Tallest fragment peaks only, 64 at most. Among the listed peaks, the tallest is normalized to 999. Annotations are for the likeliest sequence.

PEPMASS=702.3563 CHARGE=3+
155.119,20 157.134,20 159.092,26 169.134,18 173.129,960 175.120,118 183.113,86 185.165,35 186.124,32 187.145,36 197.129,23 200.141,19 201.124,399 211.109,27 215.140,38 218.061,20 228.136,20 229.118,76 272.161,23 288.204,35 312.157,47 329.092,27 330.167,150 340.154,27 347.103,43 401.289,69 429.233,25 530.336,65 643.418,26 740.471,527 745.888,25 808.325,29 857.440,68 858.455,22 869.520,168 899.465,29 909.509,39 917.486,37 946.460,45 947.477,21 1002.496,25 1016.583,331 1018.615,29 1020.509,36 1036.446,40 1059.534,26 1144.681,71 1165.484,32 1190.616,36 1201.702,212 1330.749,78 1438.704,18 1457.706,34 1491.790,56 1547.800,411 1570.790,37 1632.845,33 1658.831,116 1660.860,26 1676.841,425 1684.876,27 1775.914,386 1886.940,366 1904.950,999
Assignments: 175.12: y1 +R, 288.20: y2 +I, 401.29: y3 +L, 530.34: y4 +E, 643.42: y5 +I, 740.47: y6 +P, 869.52: y7 +E, 1016.58: y8 +F, 1144.68: y9 +K, 1201.70: y10 +G, 1330.75: y11 +E, 745.89: y12(2+) +C[Carbamidomethyl], 1547.80: y13 +G, 1676.84: y14 +E, 1775.91: y15 +V, 1904.95: y16 +E, 201.12: b2 +TV, 330.17: b3 +E, 429.23: b4 +V, 1658.83: y14-H2O, 1886.94: y16-H2O, 183.11: b2-H2O, 312.16: b3-H2O, 173.13: a2, 186.12: int GK, 211.11: int VE-H2O, 218.06: int GC[Carbamidomethyl], 229.12: int VE, 329.09: int EGC[Carbamidomethyl]-H2O, 347.10: int EGC[Carbamidomethyl]
Candidates:
1. TVEVEGC[Carbamidomethyl]EGKFEPIELIR (confidence 99%)
Mods: carbamidomethylation on C7 | Calculated mass: 2104.0511 Da | Error: -1.9 ppm | Intensity explained: 86% | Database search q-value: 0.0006 | Observed mass: 2104.047 Da

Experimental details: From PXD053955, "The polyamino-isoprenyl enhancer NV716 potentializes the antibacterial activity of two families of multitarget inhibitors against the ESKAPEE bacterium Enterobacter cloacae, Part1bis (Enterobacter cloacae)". The biological source of the sample is Enterobacter cloacae. Conditions of this sample: strain: ATCC 23355; material: cell lysate; extract: streptavidin enrichment of click-labelled proteins. Protein digestion was performed with trypsin. Instrument = Q Exactive Plus. Where isotope peaks gave a fragment's charge, it was converted to its singly charged m/z.